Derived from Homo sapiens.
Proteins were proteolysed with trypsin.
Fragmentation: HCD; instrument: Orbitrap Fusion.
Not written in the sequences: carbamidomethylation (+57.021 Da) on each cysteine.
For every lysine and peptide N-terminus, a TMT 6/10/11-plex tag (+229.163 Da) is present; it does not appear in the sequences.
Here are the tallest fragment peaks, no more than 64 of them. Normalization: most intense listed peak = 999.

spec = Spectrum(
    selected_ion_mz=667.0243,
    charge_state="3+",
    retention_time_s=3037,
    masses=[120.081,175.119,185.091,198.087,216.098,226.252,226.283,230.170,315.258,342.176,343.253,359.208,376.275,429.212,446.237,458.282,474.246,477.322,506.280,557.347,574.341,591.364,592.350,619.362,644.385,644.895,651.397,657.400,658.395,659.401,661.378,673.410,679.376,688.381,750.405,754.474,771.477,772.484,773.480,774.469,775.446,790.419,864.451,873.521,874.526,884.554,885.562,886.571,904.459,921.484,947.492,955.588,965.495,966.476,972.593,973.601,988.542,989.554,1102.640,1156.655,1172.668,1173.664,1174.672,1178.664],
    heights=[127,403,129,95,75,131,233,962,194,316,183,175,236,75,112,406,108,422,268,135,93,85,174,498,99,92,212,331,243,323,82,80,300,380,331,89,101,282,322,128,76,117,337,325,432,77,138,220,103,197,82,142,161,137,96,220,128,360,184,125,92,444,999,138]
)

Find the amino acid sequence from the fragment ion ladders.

A neutral mass of 1998.051 Da follows from the precursor at m/z 667.0243 with charge 3+.

In the y series, reading runs from the C-terminus and begins at water plus a proton (19.018):
y1 376.275: +357.257 = K(+229.16)
y2 477.322: +101.047 = T
y3 592.350: +115.028 = D
y4 679.376: +87.026 = S
y6 921.484: +242.108 = possibly E + L/I, or N + Q (order not shown)
What remains between the final y ion and the whole peptide (MH+)? 1077.57 = an unread stretch

b ladder, read from the N-terminal end, beginning with a proton (1.007):
b1 359.208: +358.201 = E with the terminal +229.16
b2 506.280: +147.072 = F
b3 619.362: +113.082 = L/I
b4 750.405: +131.043 = M
b5 864.451: +114.046 = N
b6 965.495: +101.044 = T

Between the cleavages of b 965.495 and y 921.484, by the precursor mass: 113.09 = L/I

Sequence with mass gaps: EFLMNTL[242.108]SDTK. L = Leu or Ile.

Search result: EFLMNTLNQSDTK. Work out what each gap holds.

242.108: NQ, 242.102 by calculation
Peptide mass: 1998.050 Da (calculated).

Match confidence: 99%
Annotation:
- 376.275: y(1)
- 477.322: y(2)
- 592.350: y(3)
- 679.376: y(4)
- 921.484: y(6)
- 359.208: b(1)
- 506.280: b(2)
- 619.362: b(3)
- 750.405: b(4)
- 864.451: b(5)
- 965.495: b(6)
- 574.341: y(3)-H2O
- 790.419: y(5)-NH3
- 904.459: y(6)-NH3
- 947.492: b(6)-H2O
- 591.364: a(3)
- 120.081: imm F
- 230.170: cleaved tag